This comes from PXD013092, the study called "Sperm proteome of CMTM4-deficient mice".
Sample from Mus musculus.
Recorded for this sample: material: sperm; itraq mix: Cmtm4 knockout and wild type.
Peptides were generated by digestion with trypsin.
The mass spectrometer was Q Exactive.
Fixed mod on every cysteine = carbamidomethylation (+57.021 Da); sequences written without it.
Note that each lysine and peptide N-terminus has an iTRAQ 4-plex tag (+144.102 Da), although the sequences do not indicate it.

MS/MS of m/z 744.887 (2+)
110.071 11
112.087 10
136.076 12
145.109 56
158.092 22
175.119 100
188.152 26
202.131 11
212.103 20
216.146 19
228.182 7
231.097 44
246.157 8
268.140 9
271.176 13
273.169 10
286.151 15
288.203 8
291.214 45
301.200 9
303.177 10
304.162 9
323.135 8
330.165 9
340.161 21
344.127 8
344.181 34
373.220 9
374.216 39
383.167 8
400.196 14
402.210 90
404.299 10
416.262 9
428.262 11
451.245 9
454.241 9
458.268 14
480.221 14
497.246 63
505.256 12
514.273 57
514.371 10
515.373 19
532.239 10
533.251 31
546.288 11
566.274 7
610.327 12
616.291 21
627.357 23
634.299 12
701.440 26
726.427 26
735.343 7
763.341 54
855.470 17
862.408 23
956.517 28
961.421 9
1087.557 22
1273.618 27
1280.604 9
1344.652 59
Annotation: imm. R-NH3 112.09, intact tag 145.11, y1-NH3 158.09, y1 175.12, a1 188.15, int PN 212.10, b1 216.15, int TE 231.10, b2 273.17, y2-NH3 286.15, y2 303.18, int TEV 330.17, int PNQ 340.16, a3 374.22, y3-NH3 400.20, b3 402.21, y4-NH3 497.25, a4 505.26, y4 514.27, b4 533.25, y5-NH3 610.33, b5-H2O 616.29, y5 627.36, b5 634.30, y6 726.43, a6 735.34, b6 763.34, y7 855.47, b7 862.41, y8 956.52, y9 1087.56, y11 1273.62
Proposed sequence: AGEMTEVLPNQR
Posterior probability: 90%
Modifications: only the fixed ones
Molecular formula: C59[13C]3H105N18[15N]O21S
Share of listed intensity explained: 68%
Bonds covered: 10 of 11
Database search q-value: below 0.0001
Residues the ladder does not order: P9-N10